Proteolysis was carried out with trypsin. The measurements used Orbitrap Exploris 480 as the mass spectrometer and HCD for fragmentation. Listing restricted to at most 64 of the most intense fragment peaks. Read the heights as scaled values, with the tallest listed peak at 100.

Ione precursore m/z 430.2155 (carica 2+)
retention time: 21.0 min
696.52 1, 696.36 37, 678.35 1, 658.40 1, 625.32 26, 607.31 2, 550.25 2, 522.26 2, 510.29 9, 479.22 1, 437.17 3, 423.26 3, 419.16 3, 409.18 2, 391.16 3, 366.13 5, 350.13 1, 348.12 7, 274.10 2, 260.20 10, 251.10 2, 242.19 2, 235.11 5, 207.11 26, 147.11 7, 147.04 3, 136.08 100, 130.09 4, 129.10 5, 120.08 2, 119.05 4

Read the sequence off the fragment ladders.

The precursor's neutral mass is 858.416 Da, given m/z 430.2155 and charge 2+.

Here is the y series, read from the C-terminus and starting from water plus a proton (19.018):
y1 147.11: +128.09 = K
y2 260.20: +113.09 = L/I
y3 423.26: +163.06 = Y
y4 510.29: +87.03 = S
y5 625.32: +115.03 = D
y6 696.36: +71.04 = A
From the final y ion to the full peptide (MH+): 163.06 = Y

b ladder (N-terminus first), start = proton (1.007):
b2 235.11: +234.10 = a mass that would fit A + Y, or F + S, or H + P
b3 350.13: +115.02 = D
b4 437.17: +87.04 = S
From the last b ion to the whole peptide (MH+, less water): 404.24 = a stretch of undetermined residues

So the match is YADSYLK, and its mass works out to 858.412 Da. These steps cannot tell L from I.

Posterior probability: 0.99
Explained peaks: y1 = 147.11 | y2 = 260.20 | y3 = 423.26 | y4 = 510.29 | y5 = 625.32 | y6 = 696.36 | b2 = 235.11 | b3 = 350.13 | b4 = 437.17 | y1-18 = 129.10 | y1-17 = 130.09 | y2-18 = 242.19 | y5-18 = 607.31 | y6-18 = 678.35 | b4-18 = 419.16 | a2 = 207.11 | a4 = 409.18 | int. SY = 251.10 | int. ADS = 274.10 | int. DSY-18 = 348.12 | int. DSY = 366.13 | int. DSYL = 479.22 | Y immonium = 136.08